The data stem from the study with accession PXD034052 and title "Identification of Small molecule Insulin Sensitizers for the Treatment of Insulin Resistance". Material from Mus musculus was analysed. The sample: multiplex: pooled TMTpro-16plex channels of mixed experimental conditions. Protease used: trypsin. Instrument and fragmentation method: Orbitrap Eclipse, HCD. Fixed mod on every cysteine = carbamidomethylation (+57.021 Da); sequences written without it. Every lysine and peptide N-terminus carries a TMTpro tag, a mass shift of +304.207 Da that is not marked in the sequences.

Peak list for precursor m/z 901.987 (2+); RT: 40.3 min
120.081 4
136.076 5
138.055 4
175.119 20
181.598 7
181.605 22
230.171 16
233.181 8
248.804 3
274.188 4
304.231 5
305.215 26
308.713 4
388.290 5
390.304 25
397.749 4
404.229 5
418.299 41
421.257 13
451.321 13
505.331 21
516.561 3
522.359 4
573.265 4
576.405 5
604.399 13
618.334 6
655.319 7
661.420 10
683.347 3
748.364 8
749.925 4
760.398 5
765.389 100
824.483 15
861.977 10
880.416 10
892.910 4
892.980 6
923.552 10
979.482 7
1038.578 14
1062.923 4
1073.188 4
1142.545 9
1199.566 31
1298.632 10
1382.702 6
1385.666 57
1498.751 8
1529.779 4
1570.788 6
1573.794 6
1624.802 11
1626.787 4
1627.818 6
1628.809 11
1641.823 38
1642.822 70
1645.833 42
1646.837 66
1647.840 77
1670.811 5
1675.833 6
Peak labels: y6 (765.389), y12 (1385.666), b1 (418.299), y10 (1199.566), intact tag (305.215), a1 (390.304), b2 (505.331), y1 (175.119), b5 (824.483), b7 (1038.578), y3 (421.257), b3 (604.399), y7 (880.416), b4 (661.420), b6 (923.552), y11 (1298.632), y9 (1142.545), y6-NH3 (748.364), y8 (979.482), b10 (1382.702), parent-H2O^2 (892.980), y3-NH3 (404.229), a3 (576.405), imm. Y (136.076), imm. F (120.081), y2 (274.188), b11 (1529.779)
Match: ISVGYVDNTEFVR (99%)
Mods: only the fixed ones
Formula: C75[13C]7H128N18[15N]2O25
Backbone bonds with an ion: 10 of 12
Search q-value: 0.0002
Observed mass: 1801.959 Da
Specificity: one end was not made by the enzyme
Residues the ladder does not order: N8-E10